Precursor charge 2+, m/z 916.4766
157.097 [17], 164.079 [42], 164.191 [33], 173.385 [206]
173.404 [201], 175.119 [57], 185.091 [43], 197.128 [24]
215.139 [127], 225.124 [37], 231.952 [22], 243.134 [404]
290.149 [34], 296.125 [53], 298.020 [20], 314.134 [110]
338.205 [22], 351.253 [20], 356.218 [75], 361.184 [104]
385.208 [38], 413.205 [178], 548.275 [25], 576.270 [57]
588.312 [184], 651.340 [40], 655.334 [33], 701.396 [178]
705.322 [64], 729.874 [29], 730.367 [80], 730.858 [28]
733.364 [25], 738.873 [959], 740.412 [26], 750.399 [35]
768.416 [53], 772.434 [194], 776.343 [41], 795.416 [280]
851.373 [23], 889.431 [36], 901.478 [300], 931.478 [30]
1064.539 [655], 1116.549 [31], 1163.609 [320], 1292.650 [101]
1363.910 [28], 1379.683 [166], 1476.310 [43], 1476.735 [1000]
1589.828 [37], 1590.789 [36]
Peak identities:
175.119,y1
290.149,y2
361.184,y3
588.312,y5
701.396,y6
772.434,y7
901.478,y8
1064.539,y9
1163.609,y10
1292.650,y11
1379.683,y12
1476.735,y13
738.873,y13^2
1589.828,y14
795.416,y14^2
243.134,b2
356.218,b3
768.416,b7
931.478,b8
729.874,y13-H2O^2
225.124,b2-H2O
338.205,b3-H2O
651.340,b6-H2O
750.399,b7-H2O
215.139,a2
157.097,internal PS-CO
185.091,internal PS
296.125,internal PSE-H2O
314.134,internal PSE
413.205,internal PSEV
576.270,internal PSEVY
Shortlist:
- ELLPSEVYEAINIADR (confidence 99%)
Formula: C81H130N20O28 | Calculated mass: 1830.9363 Da | Error: +1.3 ppm | Share of listed intensity explained: 84% | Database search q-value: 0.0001 | Protein: DUF403 domain-containing protein (FEAC_01600, A0A0D8FY23) | Protein positions: 94-109 | Organism: Ferrimicrobium acidiphilum | Precursor neutral mass: 1830.939 Da | Residues whose order the peaks leave open: E1-L2, N12-I13

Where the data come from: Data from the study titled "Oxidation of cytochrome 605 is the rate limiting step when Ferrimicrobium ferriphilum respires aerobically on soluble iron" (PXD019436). The material is from Ferrimicrobium acidiphilum DSM 19497. Sample conditions: run type: fraction series; strain: DSM 19497; material: cells; fraction: basic reverse phase fraction 10. Digestion enzyme: trypsin. Instrument and fragmentation method: Orbitrap Fusion, HCD.